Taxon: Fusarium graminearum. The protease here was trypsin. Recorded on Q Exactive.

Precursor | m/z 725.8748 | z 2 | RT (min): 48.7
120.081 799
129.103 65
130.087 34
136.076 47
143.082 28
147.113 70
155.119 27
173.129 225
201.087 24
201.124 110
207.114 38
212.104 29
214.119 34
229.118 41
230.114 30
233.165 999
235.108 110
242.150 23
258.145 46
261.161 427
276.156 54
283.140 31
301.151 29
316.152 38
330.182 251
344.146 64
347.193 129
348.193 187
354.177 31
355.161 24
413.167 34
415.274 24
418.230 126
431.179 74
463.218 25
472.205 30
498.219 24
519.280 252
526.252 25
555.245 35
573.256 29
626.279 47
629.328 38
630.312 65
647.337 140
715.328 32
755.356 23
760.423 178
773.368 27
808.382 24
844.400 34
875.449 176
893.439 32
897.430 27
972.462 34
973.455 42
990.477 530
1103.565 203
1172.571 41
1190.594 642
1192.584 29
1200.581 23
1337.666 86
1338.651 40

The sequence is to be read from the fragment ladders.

Taking the precursor at m/z 725.8748 with its charge of 2+, we get a neutral mass of 1449.735 Da.

Reading from the C-terminal end, the y series starts at water plus a proton (19.018):
y1 147.113: +128.095 = K
y2 276.156: +129.043 = E
y3 347.193: +71.037 = A
y4 418.230: +71.037 = A
y5 519.280: +101.050 = T
y6 647.337: +128.057 = Q
y7 760.423: +113.086 = L/I
y8 875.449: +115.026 = D
y9 990.477: +115.028 = D
y10 1103.565: +113.088 = L/I
y11 1190.594: +87.029 = S
y12 1337.666: +147.072 = F
How far from the last y ion to MH+? 113.08 = L/I

b-ion series, N-terminus onward, starting at 1.007 (a proton):
b2 261.161: +260.154 = maybe F + L/I; order not shown
b3 348.193: +87.032 = S

The peptide matched here is IFSIDDLQTAAEK; its mass is calculated as 1449.735 Da. The mass differences alone cannot distinguish L from I.

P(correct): 0.99
Peak assignments: 120.081 = F immonium, 129.103 = y1-H2O+, 130.087 = y1-NH3+, 143.082 = int. AA, 147.113 = y1+, 173.129 = int. SI-CO, 201.087 = int. AE, 201.124 = int. SI, 207.114 = int. FS-CO, 212.104 = int. QT-H2O, 229.118 = int. ID, 230.114 = int. QT, 233.165 = a2+, 235.108 = int. FS, 242.150 = int. LQ, 258.145 = y2-H2O+, 261.161 = b2+, 276.156 = y2+, 283.140 = int. QTA-H2O, 301.151 = int. QTA, 316.152 = int. SID, 330.182 = b3-H2O+, 344.146 = int. IDD, 347.193 = y3+, 348.193 = b3+, 418.230 = y4+, 431.179 = int. SIDD, 463.218 = int. FSID, 472.205 = int. DDLQ, 519.280 = y5+, 629.328 = y6-H2O+, 630.312 = y6-NH3+, 647.337 = y6+, 760.423 = y7+, 875.449 = y8+, 972.462 = y9-H2O+, 973.455 = y9-NH3+, 990.477 = y9+, 1103.565 = y10+, 1190.594 = y11+, 1337.666 = y12+